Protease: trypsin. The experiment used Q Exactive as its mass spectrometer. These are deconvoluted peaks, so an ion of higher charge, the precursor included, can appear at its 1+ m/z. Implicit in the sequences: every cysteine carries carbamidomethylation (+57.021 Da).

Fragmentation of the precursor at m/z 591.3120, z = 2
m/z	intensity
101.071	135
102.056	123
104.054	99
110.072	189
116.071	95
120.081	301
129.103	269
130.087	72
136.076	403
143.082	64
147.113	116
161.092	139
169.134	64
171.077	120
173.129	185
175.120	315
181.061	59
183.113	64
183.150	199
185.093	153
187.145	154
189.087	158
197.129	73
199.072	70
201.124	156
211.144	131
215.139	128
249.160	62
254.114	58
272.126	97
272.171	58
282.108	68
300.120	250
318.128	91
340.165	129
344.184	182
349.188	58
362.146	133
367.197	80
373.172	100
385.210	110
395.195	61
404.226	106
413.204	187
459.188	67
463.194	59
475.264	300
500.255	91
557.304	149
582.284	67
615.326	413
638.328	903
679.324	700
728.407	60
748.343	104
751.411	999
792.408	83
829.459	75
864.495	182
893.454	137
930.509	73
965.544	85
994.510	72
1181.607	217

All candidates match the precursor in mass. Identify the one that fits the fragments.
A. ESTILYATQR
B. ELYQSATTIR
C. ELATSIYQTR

Option A. Looking at matched b and y ions, we get 8 for A, 1 for B and 3 for C.

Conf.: 99%
What each peak is: y6 751.411; y5 638.328; imm Y 136.076; y1 175.120; y4 475.264; b3-H2O 300.120; b4-H2O 413.204; y7 864.495; a2 189.087; imm Q 101.071; a1 102.056; y3 404.226; b3 318.128; y8 965.544; b2-H2O 199.072